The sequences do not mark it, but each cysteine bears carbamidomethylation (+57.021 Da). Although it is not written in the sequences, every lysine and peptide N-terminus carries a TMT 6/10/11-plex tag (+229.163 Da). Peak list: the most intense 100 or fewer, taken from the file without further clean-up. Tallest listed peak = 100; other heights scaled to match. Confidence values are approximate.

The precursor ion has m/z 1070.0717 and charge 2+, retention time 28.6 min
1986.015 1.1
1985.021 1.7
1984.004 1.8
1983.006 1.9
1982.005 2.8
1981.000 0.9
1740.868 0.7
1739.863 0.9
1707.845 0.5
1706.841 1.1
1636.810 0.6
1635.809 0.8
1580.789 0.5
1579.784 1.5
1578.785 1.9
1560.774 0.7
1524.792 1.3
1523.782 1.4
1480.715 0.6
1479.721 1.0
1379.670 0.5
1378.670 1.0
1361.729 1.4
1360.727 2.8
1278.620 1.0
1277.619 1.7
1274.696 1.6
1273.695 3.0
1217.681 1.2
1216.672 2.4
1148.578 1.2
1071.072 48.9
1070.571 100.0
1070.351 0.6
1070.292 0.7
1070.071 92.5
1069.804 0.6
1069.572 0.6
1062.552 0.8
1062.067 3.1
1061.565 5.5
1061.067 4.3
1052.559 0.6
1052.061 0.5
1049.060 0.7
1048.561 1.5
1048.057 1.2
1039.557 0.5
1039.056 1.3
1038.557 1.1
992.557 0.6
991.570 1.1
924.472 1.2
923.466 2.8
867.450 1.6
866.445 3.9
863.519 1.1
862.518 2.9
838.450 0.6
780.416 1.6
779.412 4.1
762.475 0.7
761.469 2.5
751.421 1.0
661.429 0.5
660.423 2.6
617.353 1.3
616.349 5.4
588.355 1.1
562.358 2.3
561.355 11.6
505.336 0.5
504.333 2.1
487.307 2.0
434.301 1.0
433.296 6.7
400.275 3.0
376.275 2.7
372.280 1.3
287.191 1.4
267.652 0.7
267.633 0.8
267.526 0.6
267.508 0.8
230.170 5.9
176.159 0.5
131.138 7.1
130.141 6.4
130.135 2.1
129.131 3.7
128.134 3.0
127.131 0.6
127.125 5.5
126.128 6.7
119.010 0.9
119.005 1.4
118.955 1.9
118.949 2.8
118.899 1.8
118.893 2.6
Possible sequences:
* GLSEYSGPQETTVGAGK (almost certain)
Modified residues: only the fixed ones; Calculated mass: 2138.1261 Da; Precursor mass error: +1.3 ppm; Explained intensity: 92%; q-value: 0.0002; From protein: BCCT family transporter (DQK91_16910, A0A6P1ZCM1); Protein positions: 504-520; Protein's organism: Oceanidesulfovibrio marinus; Precursor neutral mass: 2138.129 Da
Assignments:
- 1070.571: precursor++ iso1
- 1070.071: precursor++
- 1071.072: precursor++ iso2
- 561.355: y4+
- 131.138: reporter ion
- 126.128: reporter ion
- 433.296: y2+
- 130.141: reporter ion
- 230.170: whole tag
- 127.125: reporter ion
- 1061.565: precursor-H2O++ iso1
- 616.349: b4+
- 1061.067: precursor-H2O++
- 779.412: b5+
- 866.445: b6+
- 129.131: reporter ion
- 1062.067: precursor-H2O++ iso2
- 1273.695: y11+
- 128.134: reporter ion
- 400.275: b2+
- 862.518: y7+
- 1360.727: y12+
- 923.466: b7+
- 376.275: y1+
- 660.423: y5+
- 761.469: y6+
- 1216.672: y10+
- 562.358: y4+ iso1
- 504.333: y3+
- 130.135: reporter ion
- 487.307: b3+
- 1578.785: b13+
- 1277.619: b10+
- 867.450: b6+ iso1
- 780.416: b5+ iso1
- 1274.696: y11+ iso1
- 1579.784: b13+ iso1
- 1523.782: y13+
- 1361.729: y12+ iso1
- 287.191: b1+
- 372.280: a2+
- 617.353: b4+ iso1
- 1524.792: y13+ iso1
- 1148.578: b9+
- 1217.681: y10+ iso1
- 924.472: b7+ iso1
- 1706.841: b15+
- 588.355: a4+
- 863.519: y7+ iso1
- 991.570: y8+
- 434.301: y2+ iso1
- 1278.620: b10+ iso1
- 1479.721: b12+
- 751.421: a5+
- 1378.670: b11+
- 1739.863: y15+
- 1635.809: b14+
- 762.475: y6+ iso1
- 1560.774: b13-H2O+
- 1740.868: y15+ iso1
- 838.450: a6+
- 1480.715: b12+ iso1
- 1636.810: b14+ iso1
- 127.131: reporter ion
- 1707.845: b15+ iso1
- 661.429: y5+ iso1
- 1580.789: b13+ iso2
- 1379.670: b11+ iso1
- 505.336: y3+ iso1

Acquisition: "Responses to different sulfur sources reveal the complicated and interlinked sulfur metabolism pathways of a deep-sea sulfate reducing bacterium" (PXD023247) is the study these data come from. The sample derives from Oceanidesulfovibrio marinus. Recorded for this sample: run type: fraction series; strain: CS1; material: cells. The protease here was trypsin. Run on Q Exactive Plus, fragmented with HCD.